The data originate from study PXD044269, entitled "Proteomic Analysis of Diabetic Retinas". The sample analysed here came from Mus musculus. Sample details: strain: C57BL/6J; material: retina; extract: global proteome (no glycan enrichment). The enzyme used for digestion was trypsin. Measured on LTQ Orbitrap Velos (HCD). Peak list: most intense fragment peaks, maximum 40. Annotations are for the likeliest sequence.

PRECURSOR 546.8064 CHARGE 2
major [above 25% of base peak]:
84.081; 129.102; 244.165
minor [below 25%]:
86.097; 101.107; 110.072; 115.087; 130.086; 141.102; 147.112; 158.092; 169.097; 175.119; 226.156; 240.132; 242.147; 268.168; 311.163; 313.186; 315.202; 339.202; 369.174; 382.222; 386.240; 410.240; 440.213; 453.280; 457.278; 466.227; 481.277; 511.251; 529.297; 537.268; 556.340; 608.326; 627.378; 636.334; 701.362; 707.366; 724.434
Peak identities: y1-H2O 129.102; y2 244.165; K-NH3 immonium 84.081; y1 147.112; y8 724.434; y2-H2O 226.156; int(PAVAA) 410.240; int(PAVAAA) 481.277; int(AAP) 240.132; int(PAVA) 339.202; y3 315.202; y5 457.278; y1-NH3 130.086; y7 627.378; b5 537.268; y4 386.240; b3 369.174; K immonium 101.107; y6 556.340; int(AVAA) 313.186; b4 466.227; b7 707.366; b6 636.334
Suggested sequence: (-18.01)-EEKPAVAAAPK (confidence 0.75)
Precursor neutral mass: 1091.598 Da